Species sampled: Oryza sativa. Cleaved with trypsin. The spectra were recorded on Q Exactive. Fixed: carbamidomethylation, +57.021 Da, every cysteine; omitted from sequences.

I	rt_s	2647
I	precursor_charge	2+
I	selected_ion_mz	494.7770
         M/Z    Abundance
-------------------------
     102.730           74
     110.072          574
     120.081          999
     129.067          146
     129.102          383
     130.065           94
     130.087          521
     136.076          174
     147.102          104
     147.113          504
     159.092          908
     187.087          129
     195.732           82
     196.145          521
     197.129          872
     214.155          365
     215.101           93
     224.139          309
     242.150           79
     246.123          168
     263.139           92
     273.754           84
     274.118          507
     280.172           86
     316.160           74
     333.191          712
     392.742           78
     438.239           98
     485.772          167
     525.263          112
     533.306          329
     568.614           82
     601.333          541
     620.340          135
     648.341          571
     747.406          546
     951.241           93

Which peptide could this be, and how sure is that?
{"QLVDSLWK": "99%"}

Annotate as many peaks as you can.
129.102 -> y1-H2O; 130.087 -> y1-NH3; 147.113 -> y1; 159.092 -> immonium W; 214.155 -> a2; 215.101 -> internal-VD; 224.139 -> b2-H2O; 242.150 -> b2; 316.160 -> y2-NH3; 333.191 -> y2; 438.239 -> b4-H2O; 485.772 -> p-H2O++; 525.263 -> b5-H2O; 533.306 -> y4; 648.341 -> y5; 747.406 -> y6

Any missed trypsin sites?
Missed cleavages: none.

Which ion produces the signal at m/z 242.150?
The peak at m/z 242.150 is assigned to b2, which represents the first 2 residues (QL), charge 1+.

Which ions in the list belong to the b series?
b2.

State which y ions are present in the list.
y1, y2, y4, y5 and y6.